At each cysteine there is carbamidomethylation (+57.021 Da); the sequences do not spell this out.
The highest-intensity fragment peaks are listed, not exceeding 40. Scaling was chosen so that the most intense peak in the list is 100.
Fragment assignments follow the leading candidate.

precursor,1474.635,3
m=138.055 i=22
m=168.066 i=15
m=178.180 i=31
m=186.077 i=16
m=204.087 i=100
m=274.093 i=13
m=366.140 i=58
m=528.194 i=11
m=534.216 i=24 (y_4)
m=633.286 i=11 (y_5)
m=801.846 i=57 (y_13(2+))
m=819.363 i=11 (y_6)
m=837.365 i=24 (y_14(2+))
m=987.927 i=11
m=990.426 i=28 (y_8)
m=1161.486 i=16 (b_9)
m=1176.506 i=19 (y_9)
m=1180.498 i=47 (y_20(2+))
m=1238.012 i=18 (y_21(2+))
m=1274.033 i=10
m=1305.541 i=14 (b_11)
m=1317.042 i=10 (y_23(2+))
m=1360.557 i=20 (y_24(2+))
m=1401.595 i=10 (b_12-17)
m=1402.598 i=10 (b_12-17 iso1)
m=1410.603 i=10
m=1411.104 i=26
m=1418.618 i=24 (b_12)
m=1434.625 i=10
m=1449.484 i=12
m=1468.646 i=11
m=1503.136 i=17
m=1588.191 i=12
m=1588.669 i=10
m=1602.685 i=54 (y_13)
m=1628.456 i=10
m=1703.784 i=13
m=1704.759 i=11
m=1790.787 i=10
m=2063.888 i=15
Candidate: NQPYIDDEWSGLNGLSSADPSSDWNAPAEEWGNWVDEDR (high, 90%)
Modified residues: none
Elemental formula: C192H265N51O71
Share of listed intensity explained: 47%
Backbone bonds with an ion: 14 of 38
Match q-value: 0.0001
Protein: Protein LYRIC (Mtdh, Q80WJ7)
Species: Mus musculus
Residues the ladder does not order: N1-W9, S10-G11, N13-L15, S17-A18, P20-N25, P27-E30, G32-N33, D36-R39

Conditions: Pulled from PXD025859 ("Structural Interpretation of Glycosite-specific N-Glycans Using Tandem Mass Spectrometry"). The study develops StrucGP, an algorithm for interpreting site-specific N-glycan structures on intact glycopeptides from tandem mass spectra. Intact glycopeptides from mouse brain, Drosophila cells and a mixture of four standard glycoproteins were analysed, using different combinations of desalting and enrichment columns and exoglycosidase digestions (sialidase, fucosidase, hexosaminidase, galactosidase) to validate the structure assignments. Conditions of this sample: organism: Mus musculus; material: brain; treatment: untreated; extract: MAX glycopeptide enrichment. The proteins were cleaved with trypsin. Acquisition details: instrument Orbitrap Fusion Lumos, fragmentation HCD.